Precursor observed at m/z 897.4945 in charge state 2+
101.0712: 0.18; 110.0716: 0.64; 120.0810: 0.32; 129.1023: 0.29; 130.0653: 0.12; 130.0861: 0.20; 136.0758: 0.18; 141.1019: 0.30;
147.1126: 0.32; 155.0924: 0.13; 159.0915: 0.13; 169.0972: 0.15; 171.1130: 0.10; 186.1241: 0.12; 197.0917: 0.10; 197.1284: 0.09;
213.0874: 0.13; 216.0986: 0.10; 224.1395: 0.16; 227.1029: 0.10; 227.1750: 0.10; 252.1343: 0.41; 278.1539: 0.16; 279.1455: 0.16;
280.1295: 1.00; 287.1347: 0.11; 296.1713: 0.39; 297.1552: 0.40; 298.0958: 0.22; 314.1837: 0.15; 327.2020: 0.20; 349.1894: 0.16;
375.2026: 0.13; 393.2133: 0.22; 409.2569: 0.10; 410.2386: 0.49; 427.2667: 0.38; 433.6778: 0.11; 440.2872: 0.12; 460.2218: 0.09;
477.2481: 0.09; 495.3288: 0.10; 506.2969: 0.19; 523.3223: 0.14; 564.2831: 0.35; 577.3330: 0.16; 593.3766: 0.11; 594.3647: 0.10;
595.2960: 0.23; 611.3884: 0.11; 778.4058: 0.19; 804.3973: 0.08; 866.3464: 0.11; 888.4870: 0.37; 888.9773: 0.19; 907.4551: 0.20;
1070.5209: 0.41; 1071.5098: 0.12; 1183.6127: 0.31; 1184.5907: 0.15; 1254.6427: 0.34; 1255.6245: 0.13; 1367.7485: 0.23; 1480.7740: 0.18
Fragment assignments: 147.1126 (y1) | 278.1539 (y2) | 349.1894 (y3) | 477.2481 (y4) | 564.2831 (y5) | 778.4058 (y7) | 907.4551 (y8) | 1070.5209 (y9) | 1183.6127 (y10) | 1254.6427 (y11) | 314.1837 (b2) | 427.2667 (b3) | 611.3884 (b5) | 129.1023 (y1-H2O) | 130.0861 (y1-NH3) | 460.2218 (y4-NH3) | 296.1713 (b2-H2O) | 297.1552 (b2-NH3) | 409.2569 (b3-H2O) | 410.2386 (b3-NH3) | 523.3223 (b4-NH3) | 593.3766 (b5-H2O) | 594.3647 (b5-NH3) | 101.0712 (a1) | 888.4870 (precursor-H2O 2+) | 888.9773 (precursor-NH3 2+) | 216.0986 (SQ internal) | 227.1750 (LL internal) | 287.1347 (SQA internal) | 136.0758 (imm Y)
Ranking:
1. QK[Carbamidomethyl]LLALYETISQAMK [more likely than not, 75%]
2. none of these [less likely, 25%]
Observed mass: 1792.974 Da

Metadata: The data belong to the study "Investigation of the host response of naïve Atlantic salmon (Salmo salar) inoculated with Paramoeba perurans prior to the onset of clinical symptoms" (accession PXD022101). The sample was taken from Salmo salar. The peptides result from digestion with trypsin. Acquired on Q Exactive with HCD.